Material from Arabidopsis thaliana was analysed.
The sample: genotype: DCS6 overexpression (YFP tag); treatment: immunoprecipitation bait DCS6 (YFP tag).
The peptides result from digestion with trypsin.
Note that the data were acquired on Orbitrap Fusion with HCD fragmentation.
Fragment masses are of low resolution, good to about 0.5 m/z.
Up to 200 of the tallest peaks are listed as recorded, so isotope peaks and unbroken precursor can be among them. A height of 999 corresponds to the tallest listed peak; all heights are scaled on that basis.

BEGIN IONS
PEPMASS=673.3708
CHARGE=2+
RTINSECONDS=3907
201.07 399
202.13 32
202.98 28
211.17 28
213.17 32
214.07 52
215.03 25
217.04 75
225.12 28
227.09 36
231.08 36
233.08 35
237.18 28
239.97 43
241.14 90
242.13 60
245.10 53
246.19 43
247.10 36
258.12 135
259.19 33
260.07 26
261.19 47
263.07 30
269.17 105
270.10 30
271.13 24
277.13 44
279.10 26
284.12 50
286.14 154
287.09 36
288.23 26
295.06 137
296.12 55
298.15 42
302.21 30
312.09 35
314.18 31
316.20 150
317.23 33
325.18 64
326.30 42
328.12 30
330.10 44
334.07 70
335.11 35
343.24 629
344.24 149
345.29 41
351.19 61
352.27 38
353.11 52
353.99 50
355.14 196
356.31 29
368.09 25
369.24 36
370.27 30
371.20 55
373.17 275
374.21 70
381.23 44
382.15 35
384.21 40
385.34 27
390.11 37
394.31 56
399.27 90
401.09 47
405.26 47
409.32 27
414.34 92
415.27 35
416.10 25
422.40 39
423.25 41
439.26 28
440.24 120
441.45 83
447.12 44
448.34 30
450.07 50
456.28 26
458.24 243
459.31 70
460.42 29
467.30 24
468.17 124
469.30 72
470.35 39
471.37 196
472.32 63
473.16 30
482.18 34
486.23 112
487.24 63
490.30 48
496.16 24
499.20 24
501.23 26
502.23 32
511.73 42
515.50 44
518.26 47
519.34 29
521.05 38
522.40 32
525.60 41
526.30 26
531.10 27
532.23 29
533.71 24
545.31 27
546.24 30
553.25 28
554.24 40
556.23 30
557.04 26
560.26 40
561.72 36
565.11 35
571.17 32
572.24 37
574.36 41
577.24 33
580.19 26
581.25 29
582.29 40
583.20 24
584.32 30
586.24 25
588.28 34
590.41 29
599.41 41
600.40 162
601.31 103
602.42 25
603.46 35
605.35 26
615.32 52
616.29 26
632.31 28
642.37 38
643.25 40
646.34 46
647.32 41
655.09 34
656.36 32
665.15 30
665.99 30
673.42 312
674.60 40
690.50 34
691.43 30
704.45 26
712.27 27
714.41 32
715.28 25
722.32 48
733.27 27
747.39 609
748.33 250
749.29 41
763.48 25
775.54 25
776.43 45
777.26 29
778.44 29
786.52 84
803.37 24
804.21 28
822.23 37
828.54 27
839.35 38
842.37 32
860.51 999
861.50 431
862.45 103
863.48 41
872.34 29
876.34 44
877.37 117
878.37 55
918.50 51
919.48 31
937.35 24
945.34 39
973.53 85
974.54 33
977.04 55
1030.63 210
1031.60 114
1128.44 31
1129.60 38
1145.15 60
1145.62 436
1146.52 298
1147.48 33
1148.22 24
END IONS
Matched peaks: 201.07 b2; 298.15 b3-18; 316.20 b3; 343.24 y3; 355.14 b4-18; 356.31 b4-18 iso1; 373.17 b4; 414.34 y4; 415.27 y4 iso1; 458.24 a5; 468.17 b5-18; 471.37 y5; 472.32 y5 iso1; 486.23 b5; 599.41 b6; 600.40 y6; 747.39 y7; 748.33 y7 iso1; 860.51 y8; 861.50 y8 iso1; 973.53 y9; 974.54 y9 iso1; 1030.63 y10; 1031.60 y10 iso1; 1145.62 y11; 1146.52 y11 iso1
Hits:
* SLDGIIFEGAPVK - 0.99
Precursor mass error: -1.4 ppm | Matched intensity: 45% | Bond coverage: 9 of 12 | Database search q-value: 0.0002 | Precursor neutral mass: 1344.727 Da | Termini: one end was not made by the enzyme | Order not shown by the fragments: S1-L2, P11-K13